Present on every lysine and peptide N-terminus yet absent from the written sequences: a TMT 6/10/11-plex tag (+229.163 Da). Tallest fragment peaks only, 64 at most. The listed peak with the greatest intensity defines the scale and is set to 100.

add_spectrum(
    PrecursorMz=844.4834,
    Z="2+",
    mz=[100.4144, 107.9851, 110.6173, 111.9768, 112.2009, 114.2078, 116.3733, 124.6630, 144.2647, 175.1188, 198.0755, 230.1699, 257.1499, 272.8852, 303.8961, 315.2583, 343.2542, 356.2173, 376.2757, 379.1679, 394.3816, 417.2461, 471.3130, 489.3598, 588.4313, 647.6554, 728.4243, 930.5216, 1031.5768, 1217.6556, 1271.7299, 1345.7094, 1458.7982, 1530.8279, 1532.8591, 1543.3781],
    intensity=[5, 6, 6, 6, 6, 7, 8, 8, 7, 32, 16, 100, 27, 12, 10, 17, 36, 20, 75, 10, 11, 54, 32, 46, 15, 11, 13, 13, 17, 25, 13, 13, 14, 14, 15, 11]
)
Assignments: y1 175.1188 | y3 417.2461 | y9 1031.5768 | y10 1217.6556 | y11 1345.7094 | b1 343.2542 | b2 471.3130 | b4 728.4243 | b6 930.5216 | b9 1271.7299 | a1 315.2583 | intact tag 230.1699
Candidates, best first:
1. LQWATTILDIER 99%
Theoretical neutral mass: 1686.9508 Da; Mass error: +0.9 ppm; Matched intensity: 50%; Bond coverage: 7 of 11

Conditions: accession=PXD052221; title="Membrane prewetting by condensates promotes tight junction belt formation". Organism of origin: Canis lupus familiaris. Sample conditions: strain: MDCK-II. Digestion of the proteins employed trypsin. The spectra were recorded on Orbitrap Fusion Lumos.